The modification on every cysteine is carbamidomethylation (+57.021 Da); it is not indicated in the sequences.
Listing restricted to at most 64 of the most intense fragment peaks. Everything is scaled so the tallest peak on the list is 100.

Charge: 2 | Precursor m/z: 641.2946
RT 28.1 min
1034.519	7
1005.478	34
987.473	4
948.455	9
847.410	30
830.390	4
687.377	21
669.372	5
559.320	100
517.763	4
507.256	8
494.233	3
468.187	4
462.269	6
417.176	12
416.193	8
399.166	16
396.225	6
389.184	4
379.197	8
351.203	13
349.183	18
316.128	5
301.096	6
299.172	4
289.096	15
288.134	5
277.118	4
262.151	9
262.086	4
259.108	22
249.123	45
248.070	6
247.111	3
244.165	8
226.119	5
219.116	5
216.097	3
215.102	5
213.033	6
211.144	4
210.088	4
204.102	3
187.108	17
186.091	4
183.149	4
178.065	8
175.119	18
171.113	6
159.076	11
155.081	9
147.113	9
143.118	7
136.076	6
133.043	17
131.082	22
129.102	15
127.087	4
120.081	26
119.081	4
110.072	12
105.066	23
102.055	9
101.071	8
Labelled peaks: 175.12: y(1) | 262.15: y(2) | 349.18: y(3) | 462.27: y(4) | 559.32: y(5) | 687.38: y(6) | 847.41: y(7) | 948.46: y(8) | 1005.48: y(9) | 277.12: b(2) | 669.37: y(6)-H2O | 830.39: y(7)-NH3 | 987.47: y(9)-H2O | 494.23: y(9)-H2O^2+ | 259.11: b(2)-H2O | 316.13: b(3)-H2O | 417.18: b(4)-H2O | 102.06: a(1) | 249.12: a(2) | 131.08: int. GT-CO | 159.08: int. GT | 183.15: int. PL-CO | 211.14: int. PL | 226.12: int. QP | 262.09: int. TC | 289.10: int. CQ | 101.07: imm(Q) | 120.08: imm(F) | 133.04: imm(C(cam))
Matches: {"EFGTCQPLSSR": "high"}
Calculated monoisotopic mass: 1280.5819 Da | Error: -5.7 ppm | Share of listed intensity explained: 65% | Protein match: Dipeptidyl peptidase 2 (DPP7, A0A8I3PJI1) | Residues the ladder does not order: E1-F2

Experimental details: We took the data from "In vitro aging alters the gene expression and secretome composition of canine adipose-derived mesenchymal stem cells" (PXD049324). Sample species: Canis lupus familiaris. Experimental condition: strain: adipose-derived mesenchymal stem cells; material: secretome (conditioned culture medium); health: healthy donor; medium: serum-free DMEM low glucose, 48 h; extract: TCA/deoxycholate protein precipitation, trypsin digest. Proteolytic enzyme: trypsin. Mass spectrometer used: Q Exactive Plus.